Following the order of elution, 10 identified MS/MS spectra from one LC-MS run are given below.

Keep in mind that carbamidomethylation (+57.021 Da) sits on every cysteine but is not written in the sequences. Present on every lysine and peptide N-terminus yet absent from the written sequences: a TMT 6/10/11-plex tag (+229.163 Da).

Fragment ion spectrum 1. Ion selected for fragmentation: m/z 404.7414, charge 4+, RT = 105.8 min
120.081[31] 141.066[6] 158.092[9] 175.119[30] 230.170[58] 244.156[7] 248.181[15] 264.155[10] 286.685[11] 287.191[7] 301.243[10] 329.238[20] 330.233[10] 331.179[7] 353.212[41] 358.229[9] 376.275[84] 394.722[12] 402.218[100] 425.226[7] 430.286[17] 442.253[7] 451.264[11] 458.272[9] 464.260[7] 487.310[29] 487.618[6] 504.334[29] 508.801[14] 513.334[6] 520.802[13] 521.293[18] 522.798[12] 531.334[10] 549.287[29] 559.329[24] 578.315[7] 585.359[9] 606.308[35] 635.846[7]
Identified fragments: 175.119: y1, 286.685: y4++, 394.722: y6++, 353.212: y8+++, 329.238: b1, 430.286: b2, 559.329: b3, 458.272: b6++, 522.798: b7++, 158.092: y1-NH3, 442.253: y3-NH3, 464.260: y7-NH3++, 520.802: y8-NH3++, 635.846: y10-NH3++, 301.243: a1, 531.334: a3, 230.170: tag ion
Proposed peptide: VTELRSELQRR (confident)
Backbone bonds with an ion: 7 of 10
Neutral mass: 1614.936 Da
Residues whose order the peaks leave open: L4-R5, L8-R10

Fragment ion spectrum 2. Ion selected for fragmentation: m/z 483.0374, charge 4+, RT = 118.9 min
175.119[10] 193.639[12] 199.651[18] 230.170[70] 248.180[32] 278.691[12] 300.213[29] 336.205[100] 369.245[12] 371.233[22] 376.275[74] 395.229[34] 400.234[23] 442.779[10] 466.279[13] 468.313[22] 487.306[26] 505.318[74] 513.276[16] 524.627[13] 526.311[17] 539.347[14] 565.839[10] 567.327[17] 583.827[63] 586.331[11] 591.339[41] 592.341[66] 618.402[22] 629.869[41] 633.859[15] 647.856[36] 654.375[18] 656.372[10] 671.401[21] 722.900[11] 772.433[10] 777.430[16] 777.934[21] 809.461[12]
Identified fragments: 376.275: y1, 505.318: y2, 618.402: y3, 565.839: y7++, 629.869: y8++, 722.900: y10++, 772.433: y11++, 193.639: b1++, 278.691: b3++, 671.401: b4, 336.205: b4++, 400.234: b5++, 592.341: b8++, 395.229: b8+++, 656.372: b9++, 777.430: b11++, 487.306: y2-H2O, 468.313: b2-NH3, 539.347: b3-NH3, 654.375: b4-NH3, 526.311: b7-NH3++, 583.827: b8-NH3++, 647.856: b9-NH3++, 513.276: int DQLR, 230.170: tag ion, 777.934: b11++ iso1
Proposed peptide: RVADQLRDQLEK (confident)
Backbone bonds with an ion: 9 of 11
Neutral mass: 1928.120 Da
Residues whose order the peaks leave open: L6-D8

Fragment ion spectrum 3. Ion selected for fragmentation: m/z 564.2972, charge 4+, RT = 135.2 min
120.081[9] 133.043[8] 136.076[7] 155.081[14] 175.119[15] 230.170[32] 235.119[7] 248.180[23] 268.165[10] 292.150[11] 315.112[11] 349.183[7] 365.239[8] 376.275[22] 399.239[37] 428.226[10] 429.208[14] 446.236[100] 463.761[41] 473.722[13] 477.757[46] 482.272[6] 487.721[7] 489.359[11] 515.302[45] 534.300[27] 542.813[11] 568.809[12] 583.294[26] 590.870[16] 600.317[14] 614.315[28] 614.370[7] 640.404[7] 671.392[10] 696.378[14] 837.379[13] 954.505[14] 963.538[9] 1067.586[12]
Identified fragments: 175.119: y1, 349.183: y3, 446.236: y4, 583.294: y5, 292.150: y5++, 696.378: y6, 963.538: y9, 482.272: y9++, 515.302: b3, 614.370: b4, 671.392: b5, 428.226: y4-H2O, 429.208: y4-NH3, 954.505: b8-CH4SO, 1067.586: b9-CH4SO, 268.165: int PGL, 315.112: int CPG, 133.043: imm C(cam), 230.170: tag ion
Proposed peptide: LGDVGM[Oxidation]AELCPGLLHPSSR (fairly confident)
Backbone bonds with an ion: 9 of 18
Neutral mass: 2253.160 Da
Residues whose order the peaks leave open: L1-D3, M6-C10, P11-L13

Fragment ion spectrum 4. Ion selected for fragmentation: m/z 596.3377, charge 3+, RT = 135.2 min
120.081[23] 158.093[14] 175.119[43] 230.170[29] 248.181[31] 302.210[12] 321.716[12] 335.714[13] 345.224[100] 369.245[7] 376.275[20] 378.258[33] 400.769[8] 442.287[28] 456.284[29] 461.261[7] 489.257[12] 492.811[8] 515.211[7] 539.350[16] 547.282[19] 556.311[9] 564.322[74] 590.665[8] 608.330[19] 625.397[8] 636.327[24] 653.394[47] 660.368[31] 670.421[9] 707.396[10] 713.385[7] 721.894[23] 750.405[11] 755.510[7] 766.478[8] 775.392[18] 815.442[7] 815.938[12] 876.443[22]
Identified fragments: 175.119: y1, 345.224: y3, 547.282: y5, 660.368: y6, 775.392: y7, 876.443: y8, 670.421: b4, 335.714: b4++, 456.284: b6++, 564.322: b8++, 721.894: b11++, 750.405: b12++, 158.093: y1-NH3, 539.350: b3-NH3, 653.394: b4-NH3, 766.478: b5-NH3, 713.385: b11-NH3++, 590.665: prec-NH3+++, 230.170: tag ion
Proposed peptide: RIGNLQTDLSDGLR (confident)
Backbone bonds with an ion: 8 of 13
Neutral mass: 1785.991 Da
Residues whose order the peaks leave open: R1-N4, L5-Q6, S10-D11

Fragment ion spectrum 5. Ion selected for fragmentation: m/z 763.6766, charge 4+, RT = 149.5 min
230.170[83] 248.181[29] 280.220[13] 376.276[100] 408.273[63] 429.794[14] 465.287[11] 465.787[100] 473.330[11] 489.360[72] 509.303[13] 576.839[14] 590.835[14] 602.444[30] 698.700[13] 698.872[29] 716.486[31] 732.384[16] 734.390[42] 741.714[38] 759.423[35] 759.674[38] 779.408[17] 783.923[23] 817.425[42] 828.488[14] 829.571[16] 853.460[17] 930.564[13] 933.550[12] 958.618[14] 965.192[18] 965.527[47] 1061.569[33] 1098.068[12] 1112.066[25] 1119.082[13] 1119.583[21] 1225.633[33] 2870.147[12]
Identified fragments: 376.276: y1, 489.360: y2, 602.444: y3, 716.486: y4, 829.571: y5, 958.618: y6, 828.488: y12++, 1061.569: y16++, 1119.082: y17++, 408.273: b3++, 930.564: b4, 465.787: b4++, 509.303: b5++, 590.835: b6++, 698.872: b8++, 734.390: b9++, 783.923: b10++, 698.700: b14+++, 1112.066: b15++, 741.714: b15+++, 779.408: b16+++, 1225.633: b17++, 817.425: b17+++, 853.460: b11-NH3++, 759.423: prec-NH3++++, 230.170: tag ion, 759.674: prec-NH3++++ iso1, 1119.583: y17++ iso1
Proposed peptide: KLDDSYSEAVRQNEELNLLK (confident)
Backbone bonds with an ion: 13 of 19
Neutral mass: 3050.677 Da
Residues whose order the peaks leave open: K1-D3, S7-E8, R11-E14

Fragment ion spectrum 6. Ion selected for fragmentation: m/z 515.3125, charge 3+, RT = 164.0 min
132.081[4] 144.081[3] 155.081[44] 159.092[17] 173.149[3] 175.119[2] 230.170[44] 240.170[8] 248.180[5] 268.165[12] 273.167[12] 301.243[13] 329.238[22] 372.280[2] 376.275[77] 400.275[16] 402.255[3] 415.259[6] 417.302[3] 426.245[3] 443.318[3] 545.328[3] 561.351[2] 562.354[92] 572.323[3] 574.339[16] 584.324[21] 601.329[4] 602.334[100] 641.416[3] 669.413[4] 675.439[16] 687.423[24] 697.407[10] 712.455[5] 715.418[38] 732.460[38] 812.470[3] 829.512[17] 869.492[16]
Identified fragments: 376.275: y1, 562.354: y2, 675.439: y3, 732.460: y4, 829.512: y5, 415.259: y5++, 329.238: b1, 400.275: b2, 602.334: b4, 715.418: b5, 812.470: b6, 869.492: b7, 545.328: y2-NH3, 273.167: y2-NH3++, 584.324: b4-H2O, 697.407: b5-H2O, 301.243: a1, 372.280: a2, 574.339: a4, 687.423: a5, 155.081: int PG, 268.165: int LPG, 159.092: imm W, 230.170: tag ion
Proposed peptide: VADSLPGLWK (confident)
Backbone bonds with an ion: 8 of 9
Neutral mass: 1542.916 Da
Residues whose order the peaks leave open: D3-S4

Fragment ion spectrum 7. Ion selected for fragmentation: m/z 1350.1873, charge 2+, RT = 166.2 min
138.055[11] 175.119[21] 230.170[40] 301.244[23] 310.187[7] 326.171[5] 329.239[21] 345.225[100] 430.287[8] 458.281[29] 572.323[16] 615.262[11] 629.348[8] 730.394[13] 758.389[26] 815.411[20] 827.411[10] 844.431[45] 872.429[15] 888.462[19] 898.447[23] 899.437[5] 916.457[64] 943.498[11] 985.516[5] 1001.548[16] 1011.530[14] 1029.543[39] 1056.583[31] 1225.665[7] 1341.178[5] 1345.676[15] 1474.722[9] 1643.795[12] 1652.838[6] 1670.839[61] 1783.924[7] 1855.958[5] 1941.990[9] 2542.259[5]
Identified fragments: 175.119: y1, 345.225: y3, 844.431: y7, 943.498: y8, 1056.583: y9, 1345.676: y12, 1474.722: y13, 1670.839: y15, 1783.924: y16, 1941.990: y18, 329.239: b1, 458.281: b2, 572.323: b3, 629.348: b4, 758.389: b5, 815.411: b6, 916.457: b7, 1029.543: b8, 1225.665: b10, 1643.795: b14, 1855.958: b16, 827.411: y7-NH3, 1652.838: y15-H2O, 898.447: b7-H2O, 899.437: b7-NH3, 1011.530: b8-H2O, 301.244: a1, 430.287: a2, 730.394: a5, 888.462: a7, 1001.548: a8, 1341.178: prec-H2O++, 326.171: int PVE, 615.262: int PVESSD, 230.170: tag ion
Proposed peptide: VENGEGTIPVESSDIVPTWDGIR (confident)
Backbone bonds with an ion: 15 of 22
Neutral mass: 2698.360 Da
Residues whose order the peaks leave open: P9-V10, S12-D14, P17-D20, G21-I22

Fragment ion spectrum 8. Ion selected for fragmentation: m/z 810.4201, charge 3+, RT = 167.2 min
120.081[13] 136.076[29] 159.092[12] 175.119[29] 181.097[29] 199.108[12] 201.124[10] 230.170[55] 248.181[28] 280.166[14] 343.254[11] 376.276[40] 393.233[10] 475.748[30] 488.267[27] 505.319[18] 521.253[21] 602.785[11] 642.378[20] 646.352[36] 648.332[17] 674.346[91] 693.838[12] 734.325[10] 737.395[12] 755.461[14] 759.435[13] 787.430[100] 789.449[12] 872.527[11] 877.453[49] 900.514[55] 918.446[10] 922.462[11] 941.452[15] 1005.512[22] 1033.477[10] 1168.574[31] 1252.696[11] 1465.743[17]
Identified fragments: 175.119: y1, 737.395: y6, 941.452: y8, 488.267: b3, 674.346: b4, 787.430: b5, 900.514: b6, 877.453: y8-CH4SO, 1005.512: y9-CH4SO, 1168.574: y10-CH4SO, 1465.743: y13-CH4SO, 646.352: a4, 759.435: a5, 136.076: imm Y, 159.092: imm W, 230.170: tag ion
Proposed peptide: SNGWILPTVYQGM[Oxidation]YNAITR (fairly confident)
Backbone bonds with an ion: 7 of 18
Neutral mass: 2428.238 Da
Residues whose order the peaks leave open: S1-G3, P7-Q11, G12-M13, Y14-T18

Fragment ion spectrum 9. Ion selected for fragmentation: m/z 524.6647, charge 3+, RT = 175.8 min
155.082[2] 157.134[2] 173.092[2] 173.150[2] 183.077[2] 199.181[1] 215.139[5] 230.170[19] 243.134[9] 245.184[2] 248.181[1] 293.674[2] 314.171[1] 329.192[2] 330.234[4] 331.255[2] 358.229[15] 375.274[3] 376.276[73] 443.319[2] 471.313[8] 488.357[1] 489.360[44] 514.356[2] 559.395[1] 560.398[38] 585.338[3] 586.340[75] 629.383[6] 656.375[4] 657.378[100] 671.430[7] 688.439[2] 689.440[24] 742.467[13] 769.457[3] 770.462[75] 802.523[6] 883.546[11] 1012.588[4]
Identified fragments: 376.276: y1, 489.360: y2, 245.184: y2++, 560.398: y3, 689.440: y4, 802.523: y5, 358.229: b1, 471.313: b2, 586.340: b3, 657.378: b4, 770.462: b5, 883.546: b6, 1012.588: b7, 671.430: y4-H2O, 330.234: a1, 443.319: a2, 629.383: a4, 742.467: a5, 215.139: int LE-CO, 243.134: int LE, 314.171: int LEA, 230.170: tag ion
Proposed peptide: QLDALLEALK (confident)
Backbone bonds with an ion: 9 of 9
Neutral mass: 1570.972 Da
Residues whose order the peaks leave open: none

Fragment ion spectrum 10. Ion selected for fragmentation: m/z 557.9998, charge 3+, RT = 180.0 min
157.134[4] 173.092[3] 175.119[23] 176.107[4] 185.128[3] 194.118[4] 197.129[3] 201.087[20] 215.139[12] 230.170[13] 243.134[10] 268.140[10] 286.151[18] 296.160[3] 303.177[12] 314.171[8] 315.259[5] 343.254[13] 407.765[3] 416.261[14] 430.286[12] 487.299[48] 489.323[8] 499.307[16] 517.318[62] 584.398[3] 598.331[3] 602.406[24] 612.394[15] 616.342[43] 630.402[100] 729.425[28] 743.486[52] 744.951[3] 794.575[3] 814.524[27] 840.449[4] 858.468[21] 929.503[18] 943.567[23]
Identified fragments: 175.119: y1, 303.177: y2, 416.261: y3, 487.299: y4, 616.342: y5, 729.425: y6, 858.468: y7, 929.503: y8, 343.254: b1, 430.286: b2, 517.318: b3, 630.402: b4, 743.486: b5, 814.524: b6, 943.567: b7, 286.151: y2-NH3, 598.331: y5-H2O, 840.449: y7-H2O, 499.307: b3-H2O, 612.394: b4-H2O, 315.259: a1, 489.323: a3, 602.406: a4, 157.134: int LA-CO, 173.092: int AE-CO, 185.128: int LA, 201.087: int AE, 215.139: int EL-CO, 243.134: int EL, 296.160: int LAE-H2O, 314.171: int LAE, 230.170: tag ion
Proposed peptide: ISSLLAELEAIQR (confident)
Backbone bonds with an ion: 12 of 12
Neutral mass: 1670.978 Da
Residues whose order the peaks leave open: none

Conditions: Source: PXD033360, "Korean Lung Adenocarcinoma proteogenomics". The sample was taken from Homo sapiens. Experimental condition: material: lung tissue; clinical group: never-smoker lung adenocarcinoma without EGFR or ALK alteration; extract: tryptic peptides, high-pH reversed-phase fraction, global proteome; fraction: 18. The protein sample was treated with trypsin for digestion. Precursors were fragmented using HCD; instrument: Q Exactive.